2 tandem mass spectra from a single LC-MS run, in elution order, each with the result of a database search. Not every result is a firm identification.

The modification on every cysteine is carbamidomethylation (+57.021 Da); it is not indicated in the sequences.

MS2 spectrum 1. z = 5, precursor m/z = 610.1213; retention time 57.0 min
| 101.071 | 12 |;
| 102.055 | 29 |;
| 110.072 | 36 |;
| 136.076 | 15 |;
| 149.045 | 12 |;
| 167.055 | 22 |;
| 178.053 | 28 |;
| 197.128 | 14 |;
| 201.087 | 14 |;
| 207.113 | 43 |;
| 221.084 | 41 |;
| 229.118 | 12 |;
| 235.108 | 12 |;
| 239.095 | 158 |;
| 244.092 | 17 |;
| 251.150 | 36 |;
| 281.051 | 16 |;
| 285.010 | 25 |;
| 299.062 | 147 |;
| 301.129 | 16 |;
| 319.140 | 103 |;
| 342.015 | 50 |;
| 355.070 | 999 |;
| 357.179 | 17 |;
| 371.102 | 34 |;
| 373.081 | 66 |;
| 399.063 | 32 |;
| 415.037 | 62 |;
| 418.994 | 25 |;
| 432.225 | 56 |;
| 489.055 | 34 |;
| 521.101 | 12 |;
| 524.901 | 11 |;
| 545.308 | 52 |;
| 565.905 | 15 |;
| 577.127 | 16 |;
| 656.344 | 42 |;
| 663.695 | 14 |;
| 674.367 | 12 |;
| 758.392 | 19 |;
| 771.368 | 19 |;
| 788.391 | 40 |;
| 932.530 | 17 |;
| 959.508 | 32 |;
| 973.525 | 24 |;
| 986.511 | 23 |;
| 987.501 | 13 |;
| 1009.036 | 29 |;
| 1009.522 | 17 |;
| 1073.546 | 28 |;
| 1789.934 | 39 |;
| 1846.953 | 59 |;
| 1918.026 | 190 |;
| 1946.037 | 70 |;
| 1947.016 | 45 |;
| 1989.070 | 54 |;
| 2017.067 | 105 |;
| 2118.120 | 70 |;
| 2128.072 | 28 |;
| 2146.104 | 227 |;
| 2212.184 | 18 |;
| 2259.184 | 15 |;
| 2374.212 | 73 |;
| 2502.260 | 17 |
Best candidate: RHKFGCISRKCPAIREMVFQLQRE, tentative, 60%
Neutral mass: 3045.570 Da
Peak identities:
| m/z | ion |
|---|---|
| 432.23 | y3 |
| 545.31 | y4 |
| 986.51 | b8 |
| 2128.07 | b17 |
| 2374.21 | b19 |
| 2502.26 | b20 |
| 656.34 | y5-NH3 |
| 101.07 | imm. Q |
| 102.06 | imm. E |
| 110.07 | imm. H |

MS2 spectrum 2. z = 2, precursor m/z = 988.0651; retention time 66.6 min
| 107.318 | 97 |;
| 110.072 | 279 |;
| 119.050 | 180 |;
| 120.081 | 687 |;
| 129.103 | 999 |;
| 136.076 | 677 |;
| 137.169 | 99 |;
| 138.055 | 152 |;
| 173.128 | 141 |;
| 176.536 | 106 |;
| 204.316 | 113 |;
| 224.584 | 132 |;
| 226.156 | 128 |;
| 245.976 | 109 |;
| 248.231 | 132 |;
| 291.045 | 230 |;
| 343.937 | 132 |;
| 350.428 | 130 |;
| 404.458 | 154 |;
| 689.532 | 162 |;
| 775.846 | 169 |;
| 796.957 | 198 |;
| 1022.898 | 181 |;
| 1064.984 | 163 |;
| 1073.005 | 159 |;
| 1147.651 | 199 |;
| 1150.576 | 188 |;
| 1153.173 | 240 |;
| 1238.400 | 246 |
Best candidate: unidentified
Neutral mass: 1974.116 Da

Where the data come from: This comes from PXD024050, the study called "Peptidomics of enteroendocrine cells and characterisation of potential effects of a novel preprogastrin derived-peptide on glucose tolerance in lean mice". The sample is from Mus musculus. The workflow contained no protease digestion step. For these measurements the instrument was Q Exactive.